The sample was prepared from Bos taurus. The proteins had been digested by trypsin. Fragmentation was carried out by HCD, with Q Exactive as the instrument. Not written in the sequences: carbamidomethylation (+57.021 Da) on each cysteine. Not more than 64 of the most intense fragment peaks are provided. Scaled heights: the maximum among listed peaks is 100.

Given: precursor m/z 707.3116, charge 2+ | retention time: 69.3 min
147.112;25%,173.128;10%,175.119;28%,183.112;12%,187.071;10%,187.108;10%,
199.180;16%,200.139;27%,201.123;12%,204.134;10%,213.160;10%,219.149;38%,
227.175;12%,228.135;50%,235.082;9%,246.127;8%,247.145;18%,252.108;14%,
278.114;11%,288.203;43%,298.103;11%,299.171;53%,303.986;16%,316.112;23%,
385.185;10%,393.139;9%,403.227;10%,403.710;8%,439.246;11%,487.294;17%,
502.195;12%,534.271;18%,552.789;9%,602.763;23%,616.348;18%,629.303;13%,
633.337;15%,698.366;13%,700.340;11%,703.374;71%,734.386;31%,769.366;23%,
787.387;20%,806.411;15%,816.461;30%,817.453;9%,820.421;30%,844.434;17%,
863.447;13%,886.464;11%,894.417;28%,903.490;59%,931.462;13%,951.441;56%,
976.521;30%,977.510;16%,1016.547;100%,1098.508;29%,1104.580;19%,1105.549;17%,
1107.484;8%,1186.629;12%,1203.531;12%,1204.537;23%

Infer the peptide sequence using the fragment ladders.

The precursor appears at m/z 707.3116 with charge 2+; its neutral mass is 1412.609 Da.

y ions, from the C-terminus, starting at water plus a proton (19.018):
y1 175.119: +156.101 = R
y2 288.203: +113.084 = L/I
y3 403.227: +115.024 = D
y4 534.271: +131.044 = M
y5 633.337: +99.066 = V
y6 734.386: +101.049 = T
y7 894.417: +160.031 = C(+57.02)
y8 951.441: +57.024 = G
y9 1098.508: +147.067 = F
Gap from the last y ion to MH+: 315.11 = possibly E + W

b ladder as read from the N-terminus, with a proton (1.007) as the base:
b? 187.071: +186.064 = possibly W, or A + D, or E + G
b? 316.112: +129.041 = E

Result: <186.064>EFGCTVMDLR, incomplete where a mass is shown. L is written for L/I.

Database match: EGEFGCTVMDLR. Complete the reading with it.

The gap of 186.064 is EG, calculated 186.064.
Whole peptide: calculated 1412.606 Da, measured 1412.609.

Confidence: confident, 99%
Annotation: 175.12 is y1; 187.07 is b2; 288.20 is y2; 298.10 is b3-H2O; 316.11 is b3; 403.23 is y3; 502.20 is b5-H2O; 534.27 is y4; 633.34 is y5; 734.39 is y6; 894.42 is y7; 951.44 is y8; 1098.51 is y9
Likely interfering peptide: ILEAHQNVAQLSLSEAQLR, charge 3, m/z 707.39; its peaks: 227.18 is b2; 703.37 is y6; 806.41 is b7; 816.46 is y7; 903.49 is y8; 976.52 is b9; 1104.58 is b10